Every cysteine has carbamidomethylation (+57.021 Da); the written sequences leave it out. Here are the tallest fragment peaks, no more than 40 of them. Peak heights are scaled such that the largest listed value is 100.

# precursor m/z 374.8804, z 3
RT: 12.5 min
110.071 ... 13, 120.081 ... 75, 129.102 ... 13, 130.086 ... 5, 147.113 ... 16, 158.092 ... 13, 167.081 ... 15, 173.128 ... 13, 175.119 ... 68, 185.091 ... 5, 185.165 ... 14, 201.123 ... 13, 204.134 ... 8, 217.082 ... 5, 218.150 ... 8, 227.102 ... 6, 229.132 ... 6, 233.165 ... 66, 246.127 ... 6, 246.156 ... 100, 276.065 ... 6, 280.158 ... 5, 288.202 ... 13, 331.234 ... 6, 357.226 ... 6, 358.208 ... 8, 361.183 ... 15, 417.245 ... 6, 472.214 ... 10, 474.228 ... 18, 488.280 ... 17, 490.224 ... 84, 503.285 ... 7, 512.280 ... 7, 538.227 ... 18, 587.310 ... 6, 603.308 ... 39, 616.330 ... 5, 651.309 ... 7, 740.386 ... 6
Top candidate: no confident match

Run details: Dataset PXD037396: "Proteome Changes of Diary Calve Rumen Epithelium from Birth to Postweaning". This sample is of Bos taurus origin. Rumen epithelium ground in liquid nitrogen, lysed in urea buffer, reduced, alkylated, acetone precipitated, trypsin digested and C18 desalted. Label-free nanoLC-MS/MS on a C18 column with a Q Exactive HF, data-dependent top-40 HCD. The proteins had been digested by trypsin. Run on Q Exactive HF, fragmented with HCD.